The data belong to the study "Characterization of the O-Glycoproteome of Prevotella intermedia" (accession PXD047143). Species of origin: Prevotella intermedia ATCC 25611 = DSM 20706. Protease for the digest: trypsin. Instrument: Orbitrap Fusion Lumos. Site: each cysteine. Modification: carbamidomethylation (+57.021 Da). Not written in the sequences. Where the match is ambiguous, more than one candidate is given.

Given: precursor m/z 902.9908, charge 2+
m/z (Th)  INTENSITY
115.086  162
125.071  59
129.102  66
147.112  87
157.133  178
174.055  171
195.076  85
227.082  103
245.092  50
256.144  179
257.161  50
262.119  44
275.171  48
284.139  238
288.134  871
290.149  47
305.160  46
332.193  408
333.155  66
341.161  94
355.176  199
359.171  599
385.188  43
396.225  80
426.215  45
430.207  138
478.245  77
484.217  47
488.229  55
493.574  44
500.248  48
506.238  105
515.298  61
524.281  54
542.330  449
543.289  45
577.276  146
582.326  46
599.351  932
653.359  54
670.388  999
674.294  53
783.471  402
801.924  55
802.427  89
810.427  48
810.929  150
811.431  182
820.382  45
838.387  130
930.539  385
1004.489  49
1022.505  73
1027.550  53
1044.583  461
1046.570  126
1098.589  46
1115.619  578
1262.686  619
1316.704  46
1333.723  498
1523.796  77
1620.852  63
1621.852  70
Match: ALPW[Trp->Kynurenin]AFANFIAGPIGQK [0.90]
Modified residues: oxidation to kynurenine on W4 | Theoretical neutral mass: 1803.9672 Da | Precursor mass error: -0.1 ppm | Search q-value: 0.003 | Observed mass: 1803.967 Da | Stretches of unproven order: A1-L2, P13-I14
Ion assignments:
129.10 → y1-H2O
147.11 → y1
157.13 → a2
257.16 → y2-H2O
262.12 → int W[Trp->Kynurenin]A
275.17 → y2
288.13 → int PW[Trp->Kynurenin]
290.15 → int AFA
332.19 → y3
333.16 → int FAN
359.17 → int PW[Trp->Kynurenin]A
396.23 → int PIGQ
506.24 → int PW[Trp->Kynurenin]AF
515.30 → a5
542.33 → y5
543.29 → b5
577.28 → int PW[Trp->Kynurenin]AFA
582.33 → y6-NH3
599.35 → y6
653.36 → y7-NH3
670.39 → y7
783.47 → y8
810.93 → y15++
811.43 → y15++ iso1
930.54 → y9
1004.49 → b9-H2O
1022.51 → b9
1027.55 → y10-NH3
1044.58 → y10
1098.59 → y11-NH3
1115.62 → y11
1262.69 → y12
1316.70 → y13-NH3
1333.72 → y13
1523.80 → y14
1620.85 → y15
1621.85 → y15 iso1